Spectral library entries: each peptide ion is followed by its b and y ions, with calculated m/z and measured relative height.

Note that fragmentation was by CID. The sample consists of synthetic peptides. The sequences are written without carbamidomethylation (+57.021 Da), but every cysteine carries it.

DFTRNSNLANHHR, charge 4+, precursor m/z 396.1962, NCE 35
440.561/1000 <y11+++>,
263.103/80 <b2>,
317.662/80 <y5++>,
374.204/80 <y6++>,
431.226/50 <y7++>,
406.878/40 <y10+++>,
474.730/30 <b8++>,
531.763/30 <y9++>,
361.167/20 <b6++>,
175.119/10 <y1>,
418.188/10 <b7++>,
489.583/10 <y12+++>,
510.249/10 <b9++>

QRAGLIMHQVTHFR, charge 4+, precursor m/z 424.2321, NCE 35
462.744/1000 <y7++>,
528.264/483 <y8++>,
560.294/379 <y4>,
459.246/345 <y3>,
322.187/310 <y2>,
385.721/310 <b7++>,
413.226/276 <b4>,
526.310/276 <b5>,
584.806/207 <y9++>,
308.831/172 <y7+++>,
352.512/172 <y8+++>,
518.279/172 <b9++>,
390.206/138 <y9+++>,
394.214/138 <y6++>,
412.561/138 <b11+++>,
567.814/138 <b10++>,
639.394/138 <b6>,
787.421/138 <y6>,
230.127/103 <y3++>,
454.250/103 <b8++>,
470.587/103 <y12+++>,
522.621/103 <y13+++>,
659.362/103 <y5>,
175.119/69 <y1>,
280.651/69 <y4++>,
330.185/69 <y5++>,
458.247/69 <b12+++>,
618.338/69 <b11++>,
770.434/69 <b7>,
285.167/34 <b2>

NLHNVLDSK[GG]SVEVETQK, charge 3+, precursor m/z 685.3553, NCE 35
919.473/1000 <y8>,
733.373/904 <y6>,
913.966/851 <y15++>,
604.330/702 <y5>,
806.416/660 <b7>,
832.441/606 <y7>,
624.825/542 <y10++>,
578.305/372 <b5>,
505.262/341 <y4>,
661.347/330 <b11++>,
845.436/298 <y14++>,
568.296/266 <b9++>,
691.389/255 <b6>,
839.923/255 <b14++>,
581.309/245 <y9++>,
775.402/234 <b13++>,
376.219/223 <y3>,
738.881/213 <y12++>,
611.812/192 <b10++>,
954.477/192 <b16++>,
725.868/181 <b12++>,
893.448/181 <b8>,
788.415/117 <y13++>,
365.193/96 <b3>,
479.236/96 <b4>,
416.724/74 <y7++>,
970.508/53 <y16++>,
228.134/43 <b2>,
253.134/43 <y4++>,
447.227/43 <b8++>,
890.447/43 <b15++>,
240.122/32 <b4++>,
275.171/32 <y2>,
1135.585/32 <b9>,
302.669/21 <y5++>,
403.711/21 <b7++>,
460.240/21 <y8++>,
1248.643/21 <y10>,
367.190/11 <y6++>,
1363.670/11 <y11>

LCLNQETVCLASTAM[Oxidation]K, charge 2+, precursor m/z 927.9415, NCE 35
897.417/1000 <y8>,
553.265/440 <y5>,
1097.533/410 <y10>,
1226.576/290 <y11>,
624.302/280 <y6>,
996.485/240 <y9>,
737.386/180 <y7>,
1302.618/180 <b11>,
1468.677/180 <y13>,
958.466/140 <b8>,
1354.634/140 <y12>,
791.384/130 <y14++>,
466.233/120 <y4>,
1581.761/100 <y14>,
758.350/90 <b6>,
1231.581/90 <b10>,
365.185/70 <y3>,
629.308/70 <b5>,
871.400/60 <y15++>,
501.249/50 <b4>,
1118.497/50 <b9>,
274.122/40 <b2>,
387.206/40 <b3>,
859.398/40 <b7>,
1389.650/40 <b12>,
294.148/30 <y2>,
613.791/20 <y11++>,
1708.770/20 <b15>,
1490.698/10 <b13>,
1561.735/10 <b14>

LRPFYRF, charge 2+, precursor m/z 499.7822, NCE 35
417.243/1000 <b6++>,
729.372/562 <y5>,
677.377/438 <b5>,
514.314/250 <b4>,
270.192/188 <b2>,
166.086/125 <y1>,
833.478/125 <b6>,
365.190/62 <y5++>,
367.245/62 <b3>,
485.251/62 <y3>

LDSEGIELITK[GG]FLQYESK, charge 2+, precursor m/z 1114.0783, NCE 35
1257.647/1000 <y9>,
914.462/590 <y7>,
1370.731/530 <y10>,
1000.023/490 <y16++>,
1057.536/490 <y17++>,
1612.858/380 <y12>,
1483.816/340 <y11>,
1156.600/300 <y8>,
1071.557/270 <b10>,
1573.847/240 <b13>,
526.251/230 <y4>,
857.425/230 <b8>,
767.393/210 <y6>,
970.509/190 <b9>,
1313.695/190 <b11>,
1701.906/170 <b14>,
744.341/140 <b7>,
654.309/120 <y5>,
1460.763/90 <b12>,
742.411/80 <y11++>,
891.985/80 <y14++>,
615.298/70 <b6>,
956.507/70 <y15++>,
1994.012/70 <b16>,
1041.026/60 <b17++>,
1782.964/50 <y14>,
1864.969/50 <b15>,
629.327/40 <y9++>,
787.427/30 <b13++>,
806.933/30 <y12++>,
851.457/30 <b14++>,
1725.942/30 <y13>,
363.187/20 <y3>,
502.214/20 <b5>,
657.351/20 <b11++>,
863.475/20 <y13++>,
997.509/20 <b16++>,
730.885/10 <b12++>

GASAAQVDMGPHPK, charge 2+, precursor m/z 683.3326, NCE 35
666.339/1000 <y6>,
781.366/800 <y7>,
880.435/780 <y8>,
1008.493/530 <y9>,
619.303/510 <y12++>,
1122.500/500 <b12>,
1079.530/370 <y10>,
535.299/360 <y5>,
540.269/270 <y10++>,
700.326/230 <b8>,
575.787/210 <y11++>,
358.172/180 <b5>,
244.166/170 <y2>,
585.299/170 <b7>,
478.277/140 <y4>,
486.231/120 <b6>,
831.367/90 <b9>,
287.135/70 <b4>,
504.750/70 <y9++>,
610.280/70 <b13++>,
654.822/70 <y13++>,
888.388/50 <b10>,
381.224/40 <y3>,
1237.599/30 <y12>,
561.753/20 <b12++>,
1150.567/20 <y11>,
1219.552/20 <b13>,
216.098/10 <b3>,
391.187/10 <y7++>,
985.441/10 <b11>

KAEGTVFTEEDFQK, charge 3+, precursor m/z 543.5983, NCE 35
741.841/1000 <b13++>,
733.388/771 <b7>,
448.703/600 <y7++>,
586.320/600 <b6>,
666.309/514 <y5>,
417.721/343 <b8++>,
482.243/343 <b9++>,
522.238/343 <y8++>,
795.352/314 <y6>,
896.400/229 <y7>,
422.240/143 <y3>,
604.278/143 <b11++>,
834.436/143 <b8>,
398.180/114 <y6++>,
677.812/114 <b12++>,
367.198/86 <b7++>,
487.251/86 <b5>,
715.328/29 <y12++>,
963.478/29 <b9>,
1043.468/29 <y8>